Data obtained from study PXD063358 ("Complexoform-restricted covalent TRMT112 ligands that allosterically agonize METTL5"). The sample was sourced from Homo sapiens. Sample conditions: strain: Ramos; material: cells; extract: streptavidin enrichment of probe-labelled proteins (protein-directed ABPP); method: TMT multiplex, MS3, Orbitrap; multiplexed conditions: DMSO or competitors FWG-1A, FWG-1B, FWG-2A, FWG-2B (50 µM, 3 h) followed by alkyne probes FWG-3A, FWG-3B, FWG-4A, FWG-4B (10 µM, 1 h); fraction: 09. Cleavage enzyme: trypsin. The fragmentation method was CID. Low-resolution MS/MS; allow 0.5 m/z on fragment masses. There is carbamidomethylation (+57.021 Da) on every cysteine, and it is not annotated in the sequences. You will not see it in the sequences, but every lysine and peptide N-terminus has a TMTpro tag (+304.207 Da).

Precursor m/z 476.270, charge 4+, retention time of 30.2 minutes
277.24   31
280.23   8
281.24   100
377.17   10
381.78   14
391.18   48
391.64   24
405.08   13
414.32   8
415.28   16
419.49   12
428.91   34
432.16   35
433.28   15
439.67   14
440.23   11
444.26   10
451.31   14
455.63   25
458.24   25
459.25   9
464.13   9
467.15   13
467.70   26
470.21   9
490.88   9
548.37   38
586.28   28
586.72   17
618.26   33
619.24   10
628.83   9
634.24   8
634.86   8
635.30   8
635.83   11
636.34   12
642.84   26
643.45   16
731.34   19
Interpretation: RRPDTLQLWQER
Estimated confidence: 90%
Other candidates: n/a
Modifications: only the fixed ones
Monoisotopic mass: 1901.0556 Da
Matched intensity: 29%
Backbone bonds with an ion: 3 of 11
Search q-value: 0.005
Neutral mass: 1901.051 Da
Annotated peaks:
277.24   31 = ?
280.23   8 = ?
281.24   100 = ?
377.17   10 = ?
381.78   14 = ?
391.18   48 = b7+++
391.64   24 = ?
405.08   13 = ?
414.32   8 = y3-H2O+
415.28   16 = b4++ or y3-NH3+
419.49   12 = ?
428.91   34 = b8+++
432.16   35 = y3+
433.28   15 = ?
439.67   14 = ?
440.23   11 = ?
444.26   10 = ?
451.31   14 = ?
455.63   25 = ?
458.24   25 = ?
459.25   9 = ?
464.13   9 = ?
467.15   13 = ?
467.70   26 = ?
470.21   9 = ?
490.88   9 = ?
548.37   38 = ?
586.28   28 = ?
586.72   17 = ?
618.26   33 = y4+
619.24   10 = y4+ M+1
628.83   9 = ?
634.24   8 = ?
634.86   8 = ?
635.30   8 = ?
635.83   11 = ?
636.34   12 = ?
642.84   26 = b8++
643.45   16 = ?
731.34   19 = y5+